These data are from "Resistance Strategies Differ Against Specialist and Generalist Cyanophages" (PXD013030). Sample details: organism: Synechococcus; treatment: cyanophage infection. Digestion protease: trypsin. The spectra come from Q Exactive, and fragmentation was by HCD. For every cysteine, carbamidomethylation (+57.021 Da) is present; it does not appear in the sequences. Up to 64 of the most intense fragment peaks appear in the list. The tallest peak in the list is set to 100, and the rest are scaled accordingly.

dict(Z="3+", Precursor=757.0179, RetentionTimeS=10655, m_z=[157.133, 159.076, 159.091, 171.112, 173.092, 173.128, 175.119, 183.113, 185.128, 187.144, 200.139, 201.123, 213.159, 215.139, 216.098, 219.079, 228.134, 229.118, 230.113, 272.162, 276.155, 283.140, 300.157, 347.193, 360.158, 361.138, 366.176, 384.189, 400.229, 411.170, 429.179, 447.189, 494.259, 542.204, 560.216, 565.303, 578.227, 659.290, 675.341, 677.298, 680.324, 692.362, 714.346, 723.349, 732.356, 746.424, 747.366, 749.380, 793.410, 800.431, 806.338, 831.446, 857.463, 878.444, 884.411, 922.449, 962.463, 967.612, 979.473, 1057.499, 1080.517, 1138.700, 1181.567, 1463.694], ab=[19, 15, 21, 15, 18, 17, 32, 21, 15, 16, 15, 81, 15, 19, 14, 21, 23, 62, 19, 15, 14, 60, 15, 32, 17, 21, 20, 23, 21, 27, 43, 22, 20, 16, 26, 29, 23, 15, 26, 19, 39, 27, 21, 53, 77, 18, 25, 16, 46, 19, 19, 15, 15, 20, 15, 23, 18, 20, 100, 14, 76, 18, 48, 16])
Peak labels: 276.155 y2 +EK, 347.193 y3 +A, 494.259 y4 +F, 565.303 y5 +A, 680.324 y6 +D, 793.410 y7 +L, 922.449 y8 +E, 979.473 y9 +G, 1080.517 y10 +T, 1181.567 y11 +T, 1463.694 y14 +PGQ, 732.356 y14²⁺, 229.118 b2 +EV, 360.158 b3 +M, 447.189 b4 +S, 578.227 b5 +M, 677.298 b6 +V, 806.338 b7 +E, 723.349 y14-H2O²⁺, 429.179 b4-H2O, 560.216 b5-H2O, 659.290 b6-H2O, 201.123 a2, 159.076 internal TG, 219.079 internal MS, 230.113 internal QT, 283.140 internal PGQ, 300.157 internal GEL, 384.189 internal PGQT
Ranked matches:
1. EVMSMVEPGQTTGELDAFAEK: near certain
Mods: none; Theoretical neutral mass: 2268.0290 Da; Precursor error: +1.3 ppm; Share of listed intensity explained: 61%; Backbone bonds with an ion: 16 of 20; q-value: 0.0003; Order not fixed by the main ion series: E1-V2, P8-Q10, E20-K21